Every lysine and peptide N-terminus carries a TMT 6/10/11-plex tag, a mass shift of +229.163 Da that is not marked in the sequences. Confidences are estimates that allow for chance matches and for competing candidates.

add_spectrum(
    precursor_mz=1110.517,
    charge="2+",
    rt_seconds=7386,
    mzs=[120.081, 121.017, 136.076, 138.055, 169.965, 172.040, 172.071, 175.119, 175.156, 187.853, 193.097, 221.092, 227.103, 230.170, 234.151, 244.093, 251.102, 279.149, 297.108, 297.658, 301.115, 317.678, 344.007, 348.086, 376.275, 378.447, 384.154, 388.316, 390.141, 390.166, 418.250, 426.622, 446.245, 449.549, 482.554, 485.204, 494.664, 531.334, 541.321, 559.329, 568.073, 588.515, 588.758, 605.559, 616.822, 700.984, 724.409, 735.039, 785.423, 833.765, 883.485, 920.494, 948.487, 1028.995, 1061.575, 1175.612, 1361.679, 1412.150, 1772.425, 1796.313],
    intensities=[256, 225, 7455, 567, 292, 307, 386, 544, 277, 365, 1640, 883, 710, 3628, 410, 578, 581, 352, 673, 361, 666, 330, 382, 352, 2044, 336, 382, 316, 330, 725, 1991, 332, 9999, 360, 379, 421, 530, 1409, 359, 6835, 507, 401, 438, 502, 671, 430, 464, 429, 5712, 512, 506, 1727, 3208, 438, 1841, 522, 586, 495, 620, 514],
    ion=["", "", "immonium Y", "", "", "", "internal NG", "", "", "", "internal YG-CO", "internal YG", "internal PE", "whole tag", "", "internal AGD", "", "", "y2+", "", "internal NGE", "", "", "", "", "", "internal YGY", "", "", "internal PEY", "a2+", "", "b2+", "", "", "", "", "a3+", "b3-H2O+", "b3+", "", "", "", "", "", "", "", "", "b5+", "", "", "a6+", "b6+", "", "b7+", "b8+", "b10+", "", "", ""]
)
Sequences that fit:
* SEIPEYLNGEVAGDYGYD - fairly confident, 90%
Elemental formula: C96[13C]4H143N20[15N]O36 | Monoisotopic mass: 2219.0109 Da | Intensity explained: 75% | Cleavages seen: 8 of 17 | Neutral mass: 2219.019 Da | Order not fixed by the main ion series: S1-E2, P4-E5, G9-E10, V11-G16, Y17-D18

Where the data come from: This sample is of Arabidopsis thaliana origin. Cleavage enzyme: trypsin. The instrument used was Q Exactive.